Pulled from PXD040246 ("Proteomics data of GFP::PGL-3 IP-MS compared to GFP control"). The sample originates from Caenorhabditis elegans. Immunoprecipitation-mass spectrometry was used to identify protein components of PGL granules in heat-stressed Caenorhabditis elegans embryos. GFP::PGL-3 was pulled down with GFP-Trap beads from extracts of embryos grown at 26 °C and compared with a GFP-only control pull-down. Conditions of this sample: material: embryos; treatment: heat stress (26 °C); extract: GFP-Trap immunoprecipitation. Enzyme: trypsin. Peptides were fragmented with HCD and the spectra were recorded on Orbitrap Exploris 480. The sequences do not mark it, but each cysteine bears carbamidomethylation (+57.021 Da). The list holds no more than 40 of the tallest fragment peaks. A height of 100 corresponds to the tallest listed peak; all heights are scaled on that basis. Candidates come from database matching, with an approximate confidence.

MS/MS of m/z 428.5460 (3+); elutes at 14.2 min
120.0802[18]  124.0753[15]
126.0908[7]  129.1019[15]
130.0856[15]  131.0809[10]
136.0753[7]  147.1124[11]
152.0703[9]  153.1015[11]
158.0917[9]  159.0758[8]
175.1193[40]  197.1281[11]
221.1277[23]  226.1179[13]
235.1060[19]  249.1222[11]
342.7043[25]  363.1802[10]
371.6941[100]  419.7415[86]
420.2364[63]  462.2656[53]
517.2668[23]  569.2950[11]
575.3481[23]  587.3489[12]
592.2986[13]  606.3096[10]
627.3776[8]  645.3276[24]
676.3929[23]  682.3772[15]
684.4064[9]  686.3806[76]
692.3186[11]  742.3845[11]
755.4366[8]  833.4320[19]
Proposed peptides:
1. TTFNKDDSSIR - 90%
Mods: none; Molecular formula: C53H86N16O21; Precursor mass error: +0.6 ppm; Backbone bonds with an ion: 3 of 10; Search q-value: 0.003; Organism: Caenorhabditis elegans; Observed mass: 1282.616 Da
What each peak is:
120.0802 imm. F
158.0917 y(1)-NH3
175.1193 y(1)
462.2656 y(4)
592.2986 b(5)
692.3186 y(6)